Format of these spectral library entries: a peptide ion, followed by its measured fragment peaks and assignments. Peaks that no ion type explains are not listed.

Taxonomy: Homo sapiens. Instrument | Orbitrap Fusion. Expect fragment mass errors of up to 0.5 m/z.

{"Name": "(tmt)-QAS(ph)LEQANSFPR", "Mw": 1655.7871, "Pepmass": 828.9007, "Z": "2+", "peak_list": [[272.22, 4, "y2"], [330.18, 8, "a1"], [358.18, 24, "b1"], [419.13, 4, "y3"], [429.22, 13, "b2"], [498.27, 20, "b3-H3PO4"], [506.17, 7, "y4"], [611.29, 9, "b4-H3PO4"], [620.28, 7, "y5"], [691.10, 12, "y6 or b4-H2O"], [740.28, 25, "b5-H3PO4"], [819.78, 100, "precursor-H2O++"], [838.33, 4, "b5"], [868.36, 8, "b6-H3PO4"], [939.44, 6, "b7-H3PO4"], [966.39, 7, "b6"], [1037.32, 5, "b7"], [1053.49, 8, "b8-H3PO4"], [1061.48, 20, "y9"], [1130.46, 29, "y10-H3PO4"], [1131.51, 4, "y10-H3PO4 iso1"], [1140.43, 6, "b9-H3PO4"], [1151.51, 4, "b8"], [1201.49, 36, "y11-H3PO4"], [1202.42, 5, "y11-H3PO4 iso1"], [1228.43, 4, "y10"], [1287.57, 12, "b10-H3PO4"], [1384.67, 5, "b11-H3PO4"]]}
How sure: confident, 99%